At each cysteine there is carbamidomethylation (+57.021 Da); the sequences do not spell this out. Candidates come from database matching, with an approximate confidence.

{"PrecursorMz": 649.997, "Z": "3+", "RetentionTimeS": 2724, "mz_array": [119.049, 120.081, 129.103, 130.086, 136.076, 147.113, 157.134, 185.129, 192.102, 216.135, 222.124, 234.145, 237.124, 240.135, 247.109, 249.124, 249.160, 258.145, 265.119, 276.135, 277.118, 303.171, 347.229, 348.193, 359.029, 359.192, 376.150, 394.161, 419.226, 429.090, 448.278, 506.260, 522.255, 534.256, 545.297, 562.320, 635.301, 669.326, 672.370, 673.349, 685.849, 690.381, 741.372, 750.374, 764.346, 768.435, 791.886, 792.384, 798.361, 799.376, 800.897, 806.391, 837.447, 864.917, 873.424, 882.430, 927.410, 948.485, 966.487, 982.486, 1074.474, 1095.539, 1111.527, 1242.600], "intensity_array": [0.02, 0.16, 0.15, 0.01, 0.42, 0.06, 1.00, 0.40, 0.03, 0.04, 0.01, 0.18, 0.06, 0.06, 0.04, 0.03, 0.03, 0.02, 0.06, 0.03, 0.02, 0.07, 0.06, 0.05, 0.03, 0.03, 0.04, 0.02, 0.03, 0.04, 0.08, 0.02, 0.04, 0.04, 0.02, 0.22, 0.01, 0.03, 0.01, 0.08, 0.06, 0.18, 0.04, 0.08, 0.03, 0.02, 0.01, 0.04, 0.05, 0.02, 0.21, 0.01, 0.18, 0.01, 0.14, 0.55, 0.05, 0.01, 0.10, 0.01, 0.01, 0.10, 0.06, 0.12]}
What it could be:
1. ALYTEKFEEFQNTLSK | firm, 99%
Formula: C89H134N20O29; Calculated monoisotopic mass: 1946.9626 Da; Backbone bonds with an ion: 14 of 15; From protein: Alpha-taxilin (TXLNA, P40222); Measured neutral mass: 1946.969 Da; Residues the ladder does not order: A1-L2
Ion assignments:
m/z 147.113: y1
m/z 234.145: y2
m/z 347.229: y3
m/z 448.278: y4
m/z 562.320: y5
m/z 690.381: y6
m/z 837.447: y7
m/z 419.226: y7²⁺
m/z 966.487: y8
m/z 1095.539: y9
m/z 1242.600: y10
m/z 685.849: y11²⁺
m/z 750.374: y12²⁺
m/z 800.897: y13²⁺
m/z 882.430: y14²⁺
m/z 185.129: b2
m/z 348.193: b3
m/z 982.486: b8
m/z 1111.527: b9
m/z 129.103: y1-H2O
m/z 130.086: y1-NH3
m/z 216.135: y2-H2O
m/z 545.297: y5-NH3
m/z 672.370: y6-H2O
m/z 673.349: y6-NH3
m/z 948.485: y8-H2O
m/z 741.372: y12-H2O²⁺
m/z 791.886: y13-H2O²⁺
m/z 873.424: y14-H2O²⁺
m/z 157.134: a2
m/z 237.124: internal YT-CO
m/z 240.135: internal EK-H2O
m/z 247.109: internal YT-H2O
m/z 249.124: internal FE-CO
m/z 258.145: internal EK
m/z 265.119: internal YT
m/z 276.135: internal FQ
m/z 277.118: internal FE
m/z 359.192: internal TEK
m/z 376.150: internal YTE-H2O
m/z 394.161: internal YTE
m/z 506.260: internal TEKF
m/z 522.255: internal YTEK
m/z 534.256: internal EKFE
m/z 120.081: imm. F
m/z 136.076: imm. Y

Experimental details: This one is from Homo sapiens. These are HCD spectra.